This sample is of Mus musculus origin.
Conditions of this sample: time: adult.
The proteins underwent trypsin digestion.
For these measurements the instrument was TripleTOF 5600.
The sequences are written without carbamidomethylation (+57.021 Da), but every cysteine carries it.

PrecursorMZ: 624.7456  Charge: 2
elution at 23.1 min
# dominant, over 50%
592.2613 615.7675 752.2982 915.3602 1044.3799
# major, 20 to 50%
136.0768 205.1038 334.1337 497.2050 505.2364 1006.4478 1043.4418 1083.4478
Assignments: 505.2364: y(5)+; 592.2613: y(6)+ +S; 752.2982: y(7)+ +C; 915.3602: y(8)+ +Y; 1044.3799: y(9)+ +E; 334.1337: b(3)+ +FGE; 497.2050: b(4)+ +Y; 136.0768: immonium Y
Likeliest peptide: FGEYCSGEDGK - probable, 90%
Mods: only the fixed ones
Chemical formula: C52H73N13O21S
Monoisotopic mass: 1247.4765 Da
Precursor error: +0.1 ppm
Bonds covered: 5 of 10
Measured neutral mass: 1247.477 Da